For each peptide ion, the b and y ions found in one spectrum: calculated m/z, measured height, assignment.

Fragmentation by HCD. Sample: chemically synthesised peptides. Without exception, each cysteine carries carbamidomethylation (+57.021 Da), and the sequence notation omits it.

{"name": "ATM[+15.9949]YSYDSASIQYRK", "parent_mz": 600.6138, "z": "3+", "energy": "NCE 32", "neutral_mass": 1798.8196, "mz": [147.113, 173.092, 303.214, 320.127, 354.214, 397.730, 433.248, 466.277, 476.764, 534.278, 594.336, 615.809, 659.325, 707.420, 740.857, 794.452, 814.375, 865.489, 952.521, 1067.548, 1230.611, 1317.643], "h": [0.100, 0.240, 0.110, 0.150, 0.050, 0.180, 0.080, 0.350, 0.270, 0.230, 0.810, 0.500, 0.940, 0.390, 1.000, 0.800, 0.400, 0.400, 0.480, 0.520, 0.190, 0.170], "label": ["y1", "b2", "y2", "b3", "y5^2", "y6^2", "y7^2", "y3", "y8^2", "y9^2", "y4", "y10^2", "y11^2", "y5", "y12^2", "y6", "y13^2", "y7", "y8", "y9", "y10", "y11"]}

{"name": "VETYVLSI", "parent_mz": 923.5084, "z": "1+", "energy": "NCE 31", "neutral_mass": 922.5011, "mz": [219.134, 229.118, 330.166, 332.218, 493.229, 592.298, 705.382, 792.414], "h": [0.170, 0.510, 0.920, 0.070, 1.000, 0.360, 0.050, 0.050], "label": ["y2", "b2", "b3", "y3", "b4", "b5", "b6", "b7"]}

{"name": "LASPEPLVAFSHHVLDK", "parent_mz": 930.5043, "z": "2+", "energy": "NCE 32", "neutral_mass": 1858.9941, "mz": [147.113, 185.128, 262.140, 272.160, 369.213, 375.224, 474.292, 491.759, 498.256, 527.277, 576.812, 611.351, 633.354, 681.880, 708.393, 746.401, 748.410, 794.928, 807.461, 835.442, 838.444, 857.452, 873.962, 878.498, 982.510, 1025.567, 1053.548, 1152.616, 1265.700, 1362.753, 1386.716, 1485.785, 1491.795, 1588.848, 1675.880], "h": [0.100, 0.300, 0.160, 0.160, 0.030, 0.240, 0.120, 0.020, 0.110, 0.030, 0.090, 0.210, 0.050, 1.000, 0.030, 0.030, 0.140, 0.400, 0.040, 0.210, 0.230, 0.030, 0.020, 0.020, 0.310, 0.010, 0.670, 0.310, 0.070, 0.780, 0.040, 0.040, 0.080, 0.120, 0.020], "label": ["y1", "b2", "y2", "b3", "b4", "y3", "y4", "y8^2", "b5", "y9^2", "y10^2", "y5", "y11^2", "y12^2", "b7", "y13^2", "y6", "y14^2", "b8", "y7", "y15^2", "b16^2", "y16^2", "b9", "y8", "b10", "y9", "y10", "y11", "y12", "b13", "b14", "y13", "y14", "y15"]}

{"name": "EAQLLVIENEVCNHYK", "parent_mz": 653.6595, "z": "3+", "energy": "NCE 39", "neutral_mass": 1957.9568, "mz": [147.113, 201.087, 310.176, 329.146, 410.692, 442.230, 447.235, 475.213, 532.235, 561.278, 653.298, 654.382, 721.309, 820.377, 949.420, 1063.463, 1192.505, 1305.589, 1404.658], "h": [0.233, 0.133, 0.467, 0.467, 0.033, 0.133, 0.533, 0.033, 0.133, 0.367, 0.133, 0.067, 1.000, 0.700, 0.333, 0.767, 0.700, 0.300, 0.033], "label": ["y1", "b2", "y2", "b3", "y6^2", "b4", "y3", "y7^2", "y8^2", "y4", "y10^2", "b6", "y5", "y6", "y7", "y8", "y9", "y10", "y11"]}

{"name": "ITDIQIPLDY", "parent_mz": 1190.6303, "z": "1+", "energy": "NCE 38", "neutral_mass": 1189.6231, "mz": [182.081, 215.139, 297.108, 330.166, 410.192, 443.250, 507.245, 571.309, 620.329], "h": [0.050, 0.150, 0.100, 1.000, 0.030, 0.210, 0.170, 0.130, 0.020], "label": ["y1", "b2", "y2", "b3", "y3", "b4", "y4", "b5", "y5"]}

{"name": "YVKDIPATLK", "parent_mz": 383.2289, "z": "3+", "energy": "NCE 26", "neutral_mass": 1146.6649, "mz": [147.113, 253.634, 260.197, 263.139, 265.171, 361.245, 432.282, 443.274, 492.808, 506.261, 529.334, 619.345, 757.445], "h": [0.350, 0.070, 0.190, 0.120, 1.000, 0.360, 0.630, 0.080, 0.070, 0.570, 0.900, 0.420, 0.120], "label": ["y1", "b4^2", "y2", "b2", "y5^2", "y3", "y4", "y8^2", "y9^2", "b4", "y5", "b5", "y7"]}

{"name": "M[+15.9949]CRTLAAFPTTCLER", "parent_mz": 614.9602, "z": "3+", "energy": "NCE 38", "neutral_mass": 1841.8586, "mz": [175.119, 283.115, 304.162, 339.657, 375.175, 410.694, 417.246, 438.716, 464.174, 565.222, 577.276, 678.324, 749.343, 768.404, 779.372, 820.380, 848.419, 876.424, 967.449, 1023.493, 1094.530], "h": [0.280, 0.040, 0.040, 0.100, 0.130, 0.030, 0.060, 0.170, 0.020, 0.050, 0.140, 0.430, 0.240, 0.010, 0.410, 0.510, 0.030, 1.000, 0.120, 0.050, 0.020], "label": ["y1", "b4^2", "y2", "b5^2", "b6^2", "b7^2", "y3", "y7^2", "b3", "b4", "y4", "y5", "b6", "y13^2", "y6", "b7", "y14^2", "y7", "b8", "y8", "y9"]}

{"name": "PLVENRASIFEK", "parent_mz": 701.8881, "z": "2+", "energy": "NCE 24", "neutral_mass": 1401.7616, "mz": [147.113, 211.144, 276.155, 310.213, 423.224, 439.255, 536.308, 564.314, 596.820, 628.835, 653.362, 964.521, 980.552, 1093.564, 1127.621, 1192.632, 1256.663], "h": [0.329, 0.306, 0.365, 0.071, 0.412, 0.224, 0.059, 0.282, 0.447, 1.000, 0.200, 0.282, 0.541, 0.282, 0.612, 0.341, 0.506], "label": ["y1", "b2", "y2", "b3", "y3", "b4", "y4", "b10^2", "y10^2", "b11^2", "y11^2", "y8", "b9", "y9", "b10", "y10", "b11"]}

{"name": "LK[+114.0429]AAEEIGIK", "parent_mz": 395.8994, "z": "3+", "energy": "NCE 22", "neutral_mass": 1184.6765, "mz": [147.113, 178.618, 214.137, 215.655, 249.655, 260.197, 314.177, 317.218, 344.697, 356.229, 378.698, 380.216, 415.735, 427.266, 430.302, 498.303, 536.803, 559.345, 627.346, 688.388, 756.389, 759.425, 830.462], "h": [0.300, 0.040, 0.040, 0.160, 0.070, 0.080, 0.180, 1.000, 0.020, 0.100, 0.100, 0.050, 0.050, 0.140, 0.600, 0.260, 0.200, 0.500, 0.380, 0.480, 0.660, 0.110, 0.160], "label": ["y1", "b2^2", "b3^2", "y4^2", "b4^2", "y2", "b5^2", "y3", "y6^2", "b2", "b6^2", "y7^2", "y8^2", "b3", "y4", "b4", "y9^2", "y5", "b5", "y6", "b6", "y7", "y8"]}

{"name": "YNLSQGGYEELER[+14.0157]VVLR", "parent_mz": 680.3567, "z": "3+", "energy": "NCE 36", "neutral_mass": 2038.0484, "mz": [175.119, 278.114, 288.203, 328.732, 387.271, 391.198, 449.795, 514.317, 688.880, 717.391, 781.420, 824.936, 881.478, 938.500], "h": [0.220, 0.620, 0.040, 0.030, 0.030, 0.030, 0.040, 0.100, 0.150, 0.590, 0.330, 1.000, 0.660, 0.210], "label": ["y1", "b2", "y2", "y5^2", "y3", "b3", "y7^2", "y8^2", "y11^2", "y12^2", "y13^2", "y14^2", "y15^2", "y16^2"]}

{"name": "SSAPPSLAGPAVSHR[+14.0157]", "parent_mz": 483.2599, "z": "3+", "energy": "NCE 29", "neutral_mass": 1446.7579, "mz": [175.071, 189.135, 207.116, 246.108, 256.651, 326.194, 340.696, 369.206, 404.725, 413.226, 461.267, 504.783, 512.294, 553.309, 583.331, 601.836, 637.354, 640.330, 680.384, 737.405, 808.442, 921.526, 1008.559, 1105.611], "h": [0.070, 0.050, 0.030, 0.020, 0.030, 0.030, 0.110, 0.170, 0.030, 0.210, 0.040, 0.040, 0.130, 0.380, 0.090, 1.000, 0.030, 0.020, 0.110, 0.190, 0.120, 0.030, 0.050, 0.070], "label": ["b2", "y1", "y3^2", "b3", "y4^2", "y2", "y6^2", "y7^2", "y8^2", "y3", "y9^2", "y10^2", "y4", "y11^2", "y5", "y12^2", "y13^2", "b7", "y6", "y7", "y8", "y9", "y10", "y11"]}